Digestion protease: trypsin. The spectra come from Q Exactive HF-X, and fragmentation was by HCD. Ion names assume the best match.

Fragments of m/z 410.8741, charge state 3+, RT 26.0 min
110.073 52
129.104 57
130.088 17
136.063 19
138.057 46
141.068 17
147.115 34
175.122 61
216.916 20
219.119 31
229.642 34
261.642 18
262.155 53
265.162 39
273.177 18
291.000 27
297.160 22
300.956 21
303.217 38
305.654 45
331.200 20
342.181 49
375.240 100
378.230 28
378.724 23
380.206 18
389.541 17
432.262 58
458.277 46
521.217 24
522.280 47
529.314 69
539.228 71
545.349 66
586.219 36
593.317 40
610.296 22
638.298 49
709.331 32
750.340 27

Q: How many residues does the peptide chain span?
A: 12 residues.

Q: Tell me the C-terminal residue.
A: Residue: arginine (R).

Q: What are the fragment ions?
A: 175.12 = y1 | 262.16 = y2 | 375.24 = y3 | 522.28 = y4 | 261.64 = y4++ | 593.32 = y5 | 297.16 = y5++ | 539.23 = b6 | 638.30 = b7 | 709.33 = b8 | 458.28 = y4-CH4SO | 229.64 = y4-CH4SO++ | 529.31 = y5-CH4SO | 265.16 = y5-CH4SO++ | 521.22 = b6-H2O | 389.54 = precursor-CH4SO+++ | 110.07 = immonium H

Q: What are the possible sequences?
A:
* AAHDSGVAM(ox)ISR, probability 99%

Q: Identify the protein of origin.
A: DNA-directed RNA polymerase subunit beta (rpoB, A0AB35G0Y6, Leuconostoc gelidum), residues 672 to 683; number of other genes with the same peptide: 1.